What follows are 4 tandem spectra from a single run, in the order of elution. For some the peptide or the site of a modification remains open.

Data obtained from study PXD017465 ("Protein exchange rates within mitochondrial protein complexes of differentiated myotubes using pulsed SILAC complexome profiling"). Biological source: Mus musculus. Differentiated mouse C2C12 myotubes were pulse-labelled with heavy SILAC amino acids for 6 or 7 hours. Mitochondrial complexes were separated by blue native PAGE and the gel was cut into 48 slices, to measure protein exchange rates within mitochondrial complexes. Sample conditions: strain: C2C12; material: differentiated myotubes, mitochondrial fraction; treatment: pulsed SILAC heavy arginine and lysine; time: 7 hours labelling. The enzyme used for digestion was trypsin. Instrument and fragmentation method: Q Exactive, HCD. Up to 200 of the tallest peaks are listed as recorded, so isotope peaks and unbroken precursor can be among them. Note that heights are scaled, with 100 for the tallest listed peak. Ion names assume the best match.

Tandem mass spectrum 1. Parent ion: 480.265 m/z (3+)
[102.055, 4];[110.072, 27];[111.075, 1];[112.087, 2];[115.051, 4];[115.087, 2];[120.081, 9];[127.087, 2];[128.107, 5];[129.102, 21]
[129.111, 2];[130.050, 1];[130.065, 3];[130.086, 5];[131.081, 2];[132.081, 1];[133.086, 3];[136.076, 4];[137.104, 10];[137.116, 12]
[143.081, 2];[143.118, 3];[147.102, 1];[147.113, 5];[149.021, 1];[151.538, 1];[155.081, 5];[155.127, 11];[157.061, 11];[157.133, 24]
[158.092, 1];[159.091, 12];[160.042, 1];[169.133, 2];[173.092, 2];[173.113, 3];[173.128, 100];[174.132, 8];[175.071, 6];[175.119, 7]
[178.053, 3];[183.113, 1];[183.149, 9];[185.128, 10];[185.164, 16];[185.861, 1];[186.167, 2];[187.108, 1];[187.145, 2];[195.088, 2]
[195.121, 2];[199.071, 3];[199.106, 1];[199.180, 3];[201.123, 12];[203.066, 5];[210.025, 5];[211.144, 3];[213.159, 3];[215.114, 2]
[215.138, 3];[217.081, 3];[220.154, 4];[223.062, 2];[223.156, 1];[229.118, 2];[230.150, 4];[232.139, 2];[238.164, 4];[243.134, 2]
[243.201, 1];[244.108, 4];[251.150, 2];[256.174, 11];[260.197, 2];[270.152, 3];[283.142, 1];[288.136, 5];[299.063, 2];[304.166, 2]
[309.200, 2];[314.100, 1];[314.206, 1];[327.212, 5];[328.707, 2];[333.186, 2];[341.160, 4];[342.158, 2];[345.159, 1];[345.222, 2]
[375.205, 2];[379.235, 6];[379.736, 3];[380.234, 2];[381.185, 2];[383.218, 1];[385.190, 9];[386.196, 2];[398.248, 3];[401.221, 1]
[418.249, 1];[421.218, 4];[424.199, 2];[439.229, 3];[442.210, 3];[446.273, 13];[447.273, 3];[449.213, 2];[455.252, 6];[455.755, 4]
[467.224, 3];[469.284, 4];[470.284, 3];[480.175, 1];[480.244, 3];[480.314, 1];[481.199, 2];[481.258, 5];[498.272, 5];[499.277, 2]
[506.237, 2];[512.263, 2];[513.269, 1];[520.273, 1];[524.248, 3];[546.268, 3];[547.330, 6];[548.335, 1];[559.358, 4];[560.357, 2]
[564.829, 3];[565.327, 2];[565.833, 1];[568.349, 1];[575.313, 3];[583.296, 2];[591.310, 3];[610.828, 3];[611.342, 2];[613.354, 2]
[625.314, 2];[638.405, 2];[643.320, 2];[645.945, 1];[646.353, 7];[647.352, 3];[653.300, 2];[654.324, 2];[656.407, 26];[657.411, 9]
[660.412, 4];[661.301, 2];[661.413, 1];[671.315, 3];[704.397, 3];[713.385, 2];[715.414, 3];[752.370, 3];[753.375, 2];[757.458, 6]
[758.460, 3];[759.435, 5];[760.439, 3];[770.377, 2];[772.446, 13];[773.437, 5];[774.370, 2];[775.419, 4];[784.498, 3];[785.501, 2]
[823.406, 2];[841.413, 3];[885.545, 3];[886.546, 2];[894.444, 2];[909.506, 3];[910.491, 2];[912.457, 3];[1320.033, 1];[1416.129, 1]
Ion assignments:
| m/z | ion |
|---|---|
| 155.13 | y1 +K(+8.01) |
| 256.17 | y2 +T |
| 327.21 | y3 +A |
| 398.25 | y4 +A |
| 469.28 | y5 +A |
| 568.35 | y6 +V |
| 715.41 | y7 +F |
| 772.45 | y8 +G |
| 909.51 | y9 +H |
| 455.25 | y9(2+) |
| 201.12 | b2 +SL |
| 137.12 | y1-H2O |
| 238.16 | y2-H2O |
| 309.20 | y3-H2O |
| 610.83 | y12-H2O(2+) |
| 183.11 | b2-H2O |
| 512.26 | b5-H2O |
| 583.30 | b12-H2O(2+) |
| 173.13 | a2 |
| 304.17 | int GFV |
| 342.16 | int HGF |
| 375.21 | int GFVA |
| 467.22 | int ESLH |
| 102.06 | immonium E |
| 110.07 | immonium H |
| 120.08 | immonium F |
| 111.08 | immonium H+i |
| 174.13 | a2+i |
| 455.76 | y9(2+)+i |
| 470.28 | y5+i |
Ranking:
1. SLESLHGFVAAATK(+8.01) [99%]
Elemental formula: C58[13C]6H103N15[15N]2O20
Calculated monoisotopic mass: 1437.7707 Da
Protein match: Plectin (Plec, Q9QXS1)
Location: 759-772
Neutral mass: 1437.773 Da

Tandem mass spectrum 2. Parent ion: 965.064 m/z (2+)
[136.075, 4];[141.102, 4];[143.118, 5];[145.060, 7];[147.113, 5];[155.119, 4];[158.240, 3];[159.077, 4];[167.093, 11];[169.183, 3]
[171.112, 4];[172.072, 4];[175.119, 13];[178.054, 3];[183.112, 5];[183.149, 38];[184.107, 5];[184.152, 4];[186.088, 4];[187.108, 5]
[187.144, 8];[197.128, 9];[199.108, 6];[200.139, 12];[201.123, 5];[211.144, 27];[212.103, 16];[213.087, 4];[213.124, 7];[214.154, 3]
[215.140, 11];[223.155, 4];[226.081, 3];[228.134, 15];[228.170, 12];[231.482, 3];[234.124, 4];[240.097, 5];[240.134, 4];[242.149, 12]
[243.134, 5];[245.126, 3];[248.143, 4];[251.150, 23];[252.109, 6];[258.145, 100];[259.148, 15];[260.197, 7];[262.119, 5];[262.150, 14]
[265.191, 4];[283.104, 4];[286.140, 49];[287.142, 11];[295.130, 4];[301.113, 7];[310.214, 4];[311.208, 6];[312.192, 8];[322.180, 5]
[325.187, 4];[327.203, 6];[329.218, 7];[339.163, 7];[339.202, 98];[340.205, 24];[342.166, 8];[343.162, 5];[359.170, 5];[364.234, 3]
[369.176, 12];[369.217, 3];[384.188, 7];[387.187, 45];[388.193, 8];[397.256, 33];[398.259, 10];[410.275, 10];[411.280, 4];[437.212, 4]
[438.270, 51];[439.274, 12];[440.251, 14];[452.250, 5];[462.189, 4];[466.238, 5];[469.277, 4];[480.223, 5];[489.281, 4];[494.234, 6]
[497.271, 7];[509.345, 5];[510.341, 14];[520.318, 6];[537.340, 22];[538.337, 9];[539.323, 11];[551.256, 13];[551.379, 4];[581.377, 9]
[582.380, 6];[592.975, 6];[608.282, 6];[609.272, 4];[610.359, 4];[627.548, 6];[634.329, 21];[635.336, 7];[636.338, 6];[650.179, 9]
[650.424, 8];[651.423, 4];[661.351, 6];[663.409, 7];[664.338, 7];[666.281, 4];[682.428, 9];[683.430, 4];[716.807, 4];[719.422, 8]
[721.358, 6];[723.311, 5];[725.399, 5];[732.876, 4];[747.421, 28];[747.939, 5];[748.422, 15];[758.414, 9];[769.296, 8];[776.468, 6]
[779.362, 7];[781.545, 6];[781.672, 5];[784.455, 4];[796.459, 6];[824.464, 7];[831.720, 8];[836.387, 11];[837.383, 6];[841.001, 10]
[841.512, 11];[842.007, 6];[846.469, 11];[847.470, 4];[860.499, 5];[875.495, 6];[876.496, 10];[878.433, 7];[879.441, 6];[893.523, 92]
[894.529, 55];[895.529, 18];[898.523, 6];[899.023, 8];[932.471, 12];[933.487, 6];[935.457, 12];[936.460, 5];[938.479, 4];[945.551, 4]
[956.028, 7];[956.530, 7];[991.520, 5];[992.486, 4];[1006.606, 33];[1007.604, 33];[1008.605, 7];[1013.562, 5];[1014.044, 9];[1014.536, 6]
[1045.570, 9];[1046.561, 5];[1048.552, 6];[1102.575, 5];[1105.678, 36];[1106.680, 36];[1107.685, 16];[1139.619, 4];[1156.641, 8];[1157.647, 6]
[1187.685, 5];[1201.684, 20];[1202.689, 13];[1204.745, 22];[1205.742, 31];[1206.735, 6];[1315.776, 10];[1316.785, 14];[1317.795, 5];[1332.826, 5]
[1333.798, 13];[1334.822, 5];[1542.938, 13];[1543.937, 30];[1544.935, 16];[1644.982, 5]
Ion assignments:
| m/z | ion |
|---|---|
| 147.11 | y1 +K |
| 260.20 | y2 +L |
| 397.26 | y3 +H |
| 510.34 | y4 +L |
| 581.38 | y5 +A |
| 682.43 | y6 +T |
| 796.46 | y7 +N |
| 893.52 | y8 +P |
| 1006.61 | y9 +L |
| 1105.68 | y10 +V |
| 1204.75 | y11 +V |
| 1542.94 | y14 +PLQ |
| 286.14 | b2 +(+57.02)-DI |
| 387.19 | b3 +T |
| 876.50 | y8-NH3 |
| 1315.78 | y12-NH3 |
| 369.18 | b3-H2O |
| 145.06 | a1 |
| 258.15 | a2 |
| 310.21 | int VLP |
| 312.19 | int ITP |
| 325.19 | int LPN |
| 327.20 | int QVV |
| 339.20 | int PLQ |
| 364.23 | int LHL |
| 384.19 | int PNTA |
| 438.27 | int PLQV |
| 440.25 | int TPLQ |
| 497.27 | int PNTAL |
| 537.34 | int PLQVV |
| 634.33 | int PNTALH |
| 650.42 | int PLQVVL |
| 259.15 | a2+i |
| 287.14 | b2+i |
| 340.21 | int PLQ+i |
| 388.19 | b3+i |
| 398.26 | y3+i |
| 439.27 | int PLQV+i |
| 582.38 | y5+i |
| 635.34 | int PNTALH+i |
| 636.34 | int PNTALH+2i |
| 651.42 | int PLQVVL+i |
| 683.43 | y6+i |
| 894.53 | y8+i |
| 895.53 | y8+2i |
| 1007.60 | y9+i |
| 1008.61 | y9+2i |
| 1106.68 | y10+i |
| 1107.69 | y10+2i |
| 1205.74 | y11+i |
| 1316.79 | y12-NH3+i |
| 1317.80 | y12-NH3+2i |
Ranking:
1. (+57.02)-DITPLQVVLPNTALHLK [40%]
2. D(+57.02)ITPLQVVLPNTALHLK [30%]
The peaks do not settle the modification site.
Neutral mass: 1928.113 Da

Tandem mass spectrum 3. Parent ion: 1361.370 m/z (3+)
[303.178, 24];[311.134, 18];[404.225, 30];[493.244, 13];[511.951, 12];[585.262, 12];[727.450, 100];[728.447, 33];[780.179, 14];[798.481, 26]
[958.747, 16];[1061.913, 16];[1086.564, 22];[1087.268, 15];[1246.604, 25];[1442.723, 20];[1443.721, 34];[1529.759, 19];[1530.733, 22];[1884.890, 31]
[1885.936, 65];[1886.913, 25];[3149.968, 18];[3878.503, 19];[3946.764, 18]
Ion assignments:
| m/z | ion |
|---|---|
| 303.18 | y2 +QR |
| 404.23 | y3 +T |
| 727.45 | y6 +PLL |
| 798.48 | y7 +A |
| 1086.56 | y9 +C(+57.02)Q |
| 1246.60 | y10 +C(+57.02) |
| 1442.72 | y12 +PV |
| 1529.76 | y13 +S |
| 1884.89 | y16 +PEE |
| 311.13 | b3-NH3 |
| 728.45 | y6+i |
| 1443.72 | y12+i |
Ranking:
1. QQASLLTQYPLLLLQQAASQPEESPVC(+57.02)C(+57.02)QAPLLTQR at M+2 [85%]
Elemental formula: C177H291N49O57S2
Calculated monoisotopic mass: 4079.0820 Da
Protein match: Telomerase protein component 1 (Tep1, P97499)
Location: 1621-1656
Neutral mass: 4081.088 Da (M+2 peak)

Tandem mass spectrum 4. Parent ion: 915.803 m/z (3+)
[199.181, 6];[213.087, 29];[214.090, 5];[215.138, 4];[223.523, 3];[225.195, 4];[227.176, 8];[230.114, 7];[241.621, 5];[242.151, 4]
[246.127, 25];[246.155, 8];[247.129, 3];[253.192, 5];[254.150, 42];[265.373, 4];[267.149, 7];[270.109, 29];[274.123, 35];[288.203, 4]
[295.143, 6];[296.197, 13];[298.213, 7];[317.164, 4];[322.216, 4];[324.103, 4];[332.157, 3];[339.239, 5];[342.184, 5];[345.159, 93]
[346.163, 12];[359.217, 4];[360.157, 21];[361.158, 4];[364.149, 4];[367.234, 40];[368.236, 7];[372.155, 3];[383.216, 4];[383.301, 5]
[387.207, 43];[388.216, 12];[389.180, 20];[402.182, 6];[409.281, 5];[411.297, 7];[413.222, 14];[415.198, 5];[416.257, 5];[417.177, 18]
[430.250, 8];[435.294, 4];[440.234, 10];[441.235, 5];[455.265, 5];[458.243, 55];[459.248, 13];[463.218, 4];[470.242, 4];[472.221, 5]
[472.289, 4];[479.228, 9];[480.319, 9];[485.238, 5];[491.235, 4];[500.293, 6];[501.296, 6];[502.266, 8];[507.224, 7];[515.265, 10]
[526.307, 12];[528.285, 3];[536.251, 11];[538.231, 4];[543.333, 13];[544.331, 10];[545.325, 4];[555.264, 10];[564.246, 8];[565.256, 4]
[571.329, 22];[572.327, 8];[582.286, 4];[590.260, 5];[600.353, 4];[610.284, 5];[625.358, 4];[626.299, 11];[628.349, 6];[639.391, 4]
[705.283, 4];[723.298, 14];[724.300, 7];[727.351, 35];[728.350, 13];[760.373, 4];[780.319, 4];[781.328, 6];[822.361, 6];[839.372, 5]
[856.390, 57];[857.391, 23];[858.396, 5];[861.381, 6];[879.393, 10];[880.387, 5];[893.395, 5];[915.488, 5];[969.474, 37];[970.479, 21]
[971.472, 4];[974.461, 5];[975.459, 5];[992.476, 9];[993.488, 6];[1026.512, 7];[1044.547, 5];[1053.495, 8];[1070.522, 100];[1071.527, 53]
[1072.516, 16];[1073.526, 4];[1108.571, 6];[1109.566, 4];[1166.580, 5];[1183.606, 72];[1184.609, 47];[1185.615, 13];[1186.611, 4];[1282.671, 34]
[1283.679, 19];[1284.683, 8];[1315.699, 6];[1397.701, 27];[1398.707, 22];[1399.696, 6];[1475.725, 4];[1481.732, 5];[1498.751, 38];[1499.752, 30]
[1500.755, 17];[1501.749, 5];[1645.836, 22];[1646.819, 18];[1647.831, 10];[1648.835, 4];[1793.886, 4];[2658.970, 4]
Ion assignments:
| m/z | ion |
|---|---|
| 246.16 | y2 +AR |
| 383.22 | y3 +H |
| 555.26 | y4 +D(+57.02) |
| 626.30 | y5 +A |
| 727.35 | y6 +T |
| 856.39 | y7 +E |
| 969.47 | y8 +I |
| 485.24 | y8(2+) |
| 1070.52 | y9 +T |
| 1183.61 | y10 +I |
| 1282.67 | y11 +V |
| 1397.70 | y12 +D |
| 1498.75 | y13 +T |
| 345.16 | b3 +ALC(+57.02) |
| 458.24 | b4 +L |
| 571.33 | b5 +L |
| 839.37 | y7-NH3 |
| 1053.50 | y9-NH3 |
| 1166.58 | y10-NH3 |
| 1481.73 | y13-NH3 |
| 440.23 | b4-H2O |
| 317.16 | a3 |
| 430.25 | a4 |
| 543.33 | a5 |
| 199.18 | int LL-CO |
| 213.09 | int PD |
| 215.14 | int IT |
| 227.18 | int LL |
| 246.13 | int LC(+57.02)-CO |
| 267.15 | int FF-CO |
| 270.11 | int GPD |
| 274.12 | int LC(+57.02) |
| 295.14 | int FF |
| 360.16 | int PDF |
| 364.15 | int FTD |
| 387.21 | int LC(+57.02)L |
| 417.18 | int GPDF |
| 463.22 | int FTDV |
| 500.29 | int LC(+57.02)LL |
| 507.22 | int PDFF |
| 723.30 | int PDFFTD |
| 214.09 | int PD+i |
| 247.13 | int LC(+57.02)-CO+i |
| 346.16 | b3+i |
| 361.16 | int PDF+i |
| 441.24 | b4-H2O+i |
| 459.25 | b4+i |
| 572.33 | b5+i |
| 724.30 | int PDFFTD+i |
| 728.35 | y6+i |
| 857.39 | y7+i |
| 858.40 | y7+2i |
| 970.48 | y8+i |
| 1071.53 | y9+i |
| 1184.61 | y10+i |
| 1185.62 | y10+2i |
| 1186.61 | y10+3i |
| 1283.68 | y11+i |
| 1284.68 | y11+2i |
| 1398.71 | y12+i |
| 1499.75 | y13+i |
| 1500.76 | y13+2i |
| 1501.75 | y13+3i |
Ranking:
1. ALC(+57.02)LLLGPDFFTDVITIETAD(+57.02)HAR [60%]
2. ALC(+57.02)LLLGPDFFTDVITIETADH(+57.02)AR [15%]
The peaks do not settle the modification site.
Neutral mass: 2744.387 Da